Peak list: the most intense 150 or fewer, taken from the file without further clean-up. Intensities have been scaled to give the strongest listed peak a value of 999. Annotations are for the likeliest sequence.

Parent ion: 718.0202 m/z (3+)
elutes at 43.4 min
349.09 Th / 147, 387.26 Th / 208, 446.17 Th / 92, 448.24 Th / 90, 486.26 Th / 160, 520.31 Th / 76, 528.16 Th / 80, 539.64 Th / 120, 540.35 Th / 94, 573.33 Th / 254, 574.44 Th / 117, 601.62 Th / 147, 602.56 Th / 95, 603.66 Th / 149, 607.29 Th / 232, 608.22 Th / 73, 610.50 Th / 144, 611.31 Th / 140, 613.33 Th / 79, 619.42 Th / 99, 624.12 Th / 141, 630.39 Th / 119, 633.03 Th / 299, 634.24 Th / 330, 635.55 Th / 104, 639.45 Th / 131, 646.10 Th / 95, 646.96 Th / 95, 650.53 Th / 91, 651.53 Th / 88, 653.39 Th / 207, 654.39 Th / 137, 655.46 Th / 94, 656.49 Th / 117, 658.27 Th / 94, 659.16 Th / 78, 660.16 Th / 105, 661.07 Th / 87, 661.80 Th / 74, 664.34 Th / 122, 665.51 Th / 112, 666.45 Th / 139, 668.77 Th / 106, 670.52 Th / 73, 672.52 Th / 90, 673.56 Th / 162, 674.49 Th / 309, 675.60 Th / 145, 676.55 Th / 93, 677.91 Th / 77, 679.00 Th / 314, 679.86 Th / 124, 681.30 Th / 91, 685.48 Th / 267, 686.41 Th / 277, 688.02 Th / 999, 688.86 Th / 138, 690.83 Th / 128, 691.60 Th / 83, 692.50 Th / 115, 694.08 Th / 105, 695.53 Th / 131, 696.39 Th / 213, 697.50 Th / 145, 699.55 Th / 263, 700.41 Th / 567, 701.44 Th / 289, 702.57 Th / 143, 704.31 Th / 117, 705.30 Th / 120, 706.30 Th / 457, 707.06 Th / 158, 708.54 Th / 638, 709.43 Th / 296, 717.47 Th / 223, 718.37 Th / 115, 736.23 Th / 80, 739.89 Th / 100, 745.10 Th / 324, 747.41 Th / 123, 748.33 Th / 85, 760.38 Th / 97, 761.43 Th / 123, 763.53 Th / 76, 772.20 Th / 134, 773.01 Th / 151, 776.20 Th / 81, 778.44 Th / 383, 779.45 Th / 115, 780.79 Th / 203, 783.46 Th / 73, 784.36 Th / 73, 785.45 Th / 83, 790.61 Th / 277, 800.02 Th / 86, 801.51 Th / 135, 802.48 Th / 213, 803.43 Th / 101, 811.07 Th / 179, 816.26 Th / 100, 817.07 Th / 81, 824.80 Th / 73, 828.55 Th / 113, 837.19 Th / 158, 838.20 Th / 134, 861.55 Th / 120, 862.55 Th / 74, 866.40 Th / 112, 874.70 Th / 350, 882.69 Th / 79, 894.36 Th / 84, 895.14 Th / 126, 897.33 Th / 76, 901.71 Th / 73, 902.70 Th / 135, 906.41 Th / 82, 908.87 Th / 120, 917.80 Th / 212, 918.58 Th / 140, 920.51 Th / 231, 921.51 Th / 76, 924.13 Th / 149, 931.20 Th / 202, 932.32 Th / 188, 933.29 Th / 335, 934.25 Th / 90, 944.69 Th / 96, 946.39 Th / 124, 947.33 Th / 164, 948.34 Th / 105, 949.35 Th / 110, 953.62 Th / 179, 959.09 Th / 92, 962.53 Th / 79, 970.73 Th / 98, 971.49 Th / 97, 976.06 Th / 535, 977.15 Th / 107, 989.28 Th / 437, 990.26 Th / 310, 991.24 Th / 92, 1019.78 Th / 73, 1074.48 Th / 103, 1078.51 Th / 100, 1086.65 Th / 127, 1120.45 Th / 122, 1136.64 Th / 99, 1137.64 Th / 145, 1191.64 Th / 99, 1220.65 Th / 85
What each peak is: 688.02 [y12^2], 989.28 [b18^2], 778.44 [b7], 874.70 [y15^2], 933.29 [b17^2], 745.10 [y13^2], 674.49 [y6], 790.61 [b14^2], 573.33 [y5], 802.48 [y7], 387.26 [y3 or b4-18], 953.62 [y17^2], 486.26 [y4], 675.60 [y6+i], 639.45 [y11^2], 946.39 [b9], 664.34 [b6], 574.44 [y5+i], 779.45 [b7+i], 1074.48 [b10], 803.43 [y7+i], 1078.51 [y9], 739.89 [b13^2]
Best match: FVASQMNPAQM(ox)EQTSVVIR [very high]
Monoisotopic mass: 2151.0453 Da
Intensity explained: 24%
Backbone bonds with an ion: 13 of 18
Neutral mass: 2151.039 Da

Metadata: Cleavage enzyme: trypsin. MS instrument: LTQ Orbitrap Velos | fragmentation: CID. Low-resolution MS/MS; allow 0.5 m/z on fragment masses.